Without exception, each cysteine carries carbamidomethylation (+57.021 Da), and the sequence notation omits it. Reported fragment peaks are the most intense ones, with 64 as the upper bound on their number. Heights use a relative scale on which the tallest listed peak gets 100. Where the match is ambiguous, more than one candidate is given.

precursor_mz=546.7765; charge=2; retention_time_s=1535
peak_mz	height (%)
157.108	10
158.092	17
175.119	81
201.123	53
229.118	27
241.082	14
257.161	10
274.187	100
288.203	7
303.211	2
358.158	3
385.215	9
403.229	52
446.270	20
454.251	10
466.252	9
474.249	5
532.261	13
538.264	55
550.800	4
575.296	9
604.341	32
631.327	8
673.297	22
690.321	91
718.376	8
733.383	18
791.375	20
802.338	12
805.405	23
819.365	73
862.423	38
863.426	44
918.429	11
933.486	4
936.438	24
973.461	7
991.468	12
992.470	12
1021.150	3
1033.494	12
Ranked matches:
1) RMSVTDEVR (0.99)
Modified residues: none; Calculated monoisotopic mass: 1091.5393 Da; Bond coverage: 8 of 8; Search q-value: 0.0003; Protein match: Apolipoprotein B-100 (LOC106571178, A0A1S3M854); Organism: Salmo salar; Measured neutral mass: 1091.538 Da
Fragment annotation: y_1 at 175.119; y_2 at 274.187; y_3 at 403.229; y_6 at 718.376; y_7 at 805.405; y_8 at 936.438; b_4 at 474.249; b_5 at 575.296; b_6 at 690.321; b_7 at 819.365; b_8 at 918.429; y_1-H2O at 157.108; y_1-NH3 at 158.092; y_2-NH3 at 257.161; y_3-H2O at 385.215; b_3-NH3 at 358.158; b_4-NH3(2+) at 229.118; b_6-NH3 at 673.297; b_7-NH3 at 802.338; a_7 at 791.375; parent-NH3(2+) at 538.264; VT internal at 201.123

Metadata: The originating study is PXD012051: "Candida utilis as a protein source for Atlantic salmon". Organism of origin: Salmo salar. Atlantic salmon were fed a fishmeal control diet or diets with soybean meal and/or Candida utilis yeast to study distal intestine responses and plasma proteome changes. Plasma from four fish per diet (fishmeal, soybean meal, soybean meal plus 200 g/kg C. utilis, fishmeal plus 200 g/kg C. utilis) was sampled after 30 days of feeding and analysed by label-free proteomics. Recorded for this sample: material: blood plasma. Proteins were proteolysed with trypsin. The data come from Q Exactive.